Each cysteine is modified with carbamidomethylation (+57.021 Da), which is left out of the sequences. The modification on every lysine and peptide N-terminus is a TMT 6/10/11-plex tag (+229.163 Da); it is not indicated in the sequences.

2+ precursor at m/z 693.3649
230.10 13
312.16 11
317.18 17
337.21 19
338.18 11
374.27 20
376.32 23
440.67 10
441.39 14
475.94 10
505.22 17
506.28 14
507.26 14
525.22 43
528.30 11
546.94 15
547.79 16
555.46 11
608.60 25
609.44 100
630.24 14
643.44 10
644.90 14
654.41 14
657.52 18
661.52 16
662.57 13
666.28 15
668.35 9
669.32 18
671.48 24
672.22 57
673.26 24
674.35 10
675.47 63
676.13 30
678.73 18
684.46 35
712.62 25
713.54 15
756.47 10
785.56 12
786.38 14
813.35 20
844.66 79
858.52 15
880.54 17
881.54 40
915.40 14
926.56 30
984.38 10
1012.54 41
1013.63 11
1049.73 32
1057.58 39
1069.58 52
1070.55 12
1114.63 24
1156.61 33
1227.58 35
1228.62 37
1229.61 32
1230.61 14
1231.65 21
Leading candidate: SGPGPMGLMGPR, 99%
Precursor error: -0.4 ppm
Explained intensity: 24%
Bond coverage: 9 of 11
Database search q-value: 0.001
Cleavage: one end was not made by the enzyme
Order taken from the database: P5-M6, P11-R12
Peaks accounted for: 317.18: b1, 374.27: b2, 528.30: b4, 630.24: y6, 684.46: precursor-H2O++, 756.47: b6, 813.35: b7, 858.52: y8, 915.40: y9, 926.56: b8, 1012.54: y10, 1013.63: y10 isotope, 1057.58: b9, 1069.58: y11, 1070.55: y11 isotope, 1114.63: b10

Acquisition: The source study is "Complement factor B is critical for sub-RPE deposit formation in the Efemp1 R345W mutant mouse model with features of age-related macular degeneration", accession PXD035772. The origin of the sample is Mus musculus. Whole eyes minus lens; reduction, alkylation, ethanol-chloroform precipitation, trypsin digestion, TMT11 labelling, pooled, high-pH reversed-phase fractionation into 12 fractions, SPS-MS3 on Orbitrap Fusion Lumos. enzyme=trypsin. Instrument: Orbitrap Fusion Lumos (fragmentation by CID). The fragment scans are low resolution (about ±0.5 m/z).